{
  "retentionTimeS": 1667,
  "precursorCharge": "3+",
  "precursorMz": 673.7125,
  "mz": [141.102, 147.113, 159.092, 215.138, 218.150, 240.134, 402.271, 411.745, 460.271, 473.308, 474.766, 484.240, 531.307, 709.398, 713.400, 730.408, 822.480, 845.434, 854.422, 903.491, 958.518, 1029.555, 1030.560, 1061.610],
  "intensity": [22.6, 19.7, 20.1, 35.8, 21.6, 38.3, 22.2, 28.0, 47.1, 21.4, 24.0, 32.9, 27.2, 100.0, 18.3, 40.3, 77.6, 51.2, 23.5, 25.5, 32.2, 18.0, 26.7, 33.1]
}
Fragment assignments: 147.113 (y1 +K); 218.150 (y2 +A); 402.271 (y4 +AL); 473.308 (y5 +A); 730.408 (y7 +EQ); 845.434 (y8 +D); 958.518 (y9 +L); 1029.555 (y10 +A); 709.398 (b6); 822.480 (b7 +L); 411.745 (b7++); 460.271 (b8++ +P); 1061.610 (b10 +AA); 531.307 (b10++); 240.134 (internal PAA)
Ranking:
#1 LNRPLDLPAALDEQAALAK (prob. 0.50)
#2 INRPLDLPAALDEQAALAK (prob. 0.50)

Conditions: Sample conditions: material: biological traces on historical clothing; extract: SDS-PAGE single band, trypsin digest. Digested with trypsin. Instrument: Orbitrap Astral.